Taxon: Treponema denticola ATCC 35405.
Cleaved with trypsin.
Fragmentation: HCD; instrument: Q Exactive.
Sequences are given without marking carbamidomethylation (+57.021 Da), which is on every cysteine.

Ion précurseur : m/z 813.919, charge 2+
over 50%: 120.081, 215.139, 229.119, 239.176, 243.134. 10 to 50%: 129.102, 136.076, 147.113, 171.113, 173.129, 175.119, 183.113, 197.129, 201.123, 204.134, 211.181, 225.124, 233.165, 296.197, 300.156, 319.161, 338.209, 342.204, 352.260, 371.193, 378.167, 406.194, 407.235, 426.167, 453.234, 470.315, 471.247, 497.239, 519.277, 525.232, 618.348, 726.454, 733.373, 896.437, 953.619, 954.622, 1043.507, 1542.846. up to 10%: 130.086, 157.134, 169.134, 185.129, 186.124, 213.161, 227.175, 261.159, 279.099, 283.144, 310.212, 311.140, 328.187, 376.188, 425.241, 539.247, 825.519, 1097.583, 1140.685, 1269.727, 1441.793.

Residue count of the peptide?
It has 14 residues.

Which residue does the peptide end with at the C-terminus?
It is lysine (K).

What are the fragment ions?
147.113 y1
204.134 y2
319.161 y3
406.194 y4
519.277 y5
618.348 y6
733.373 y7
896.437 y8
1043.507 y9
243.134 b2
471.247 b4
129.102 y1-H2O
130.086 y1-NH3
186.124 y2-H2O
225.124 b2-H2O
338.209 b3-H2O
453.234 b4-H2O
215.139 a2
173.129 internal IS-CO
183.113 internal IS-H2O
201.123 internal IS
213.161 internal VI
227.175 internal LL
229.119 internal LD
233.165 internal IF-CO
261.159 internal IF
279.099 internal YD
283.144 internal FY-CO
311.140 internal FY
328.187 internal DVI
342.204 internal LLD
376.188 internal DIF
378.167 internal YDV
426.167 internal FYD
525.232 internal FYDV
539.247 internal DIFY
120.081 imm F
136.076 imm Y

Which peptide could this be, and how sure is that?
ELLDIFYDVISDGK (confidence 99%)

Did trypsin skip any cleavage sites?
Zero missed sites.

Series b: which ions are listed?
b2 and b4.

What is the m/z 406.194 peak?
m/z 406.194 corresponds to y4, i.e. the last 4 residues (SDGK), charge 1+.

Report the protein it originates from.
ABC transporter, ATP-binding protein (TDE_1901, Q73LG3), residues 167 to 180.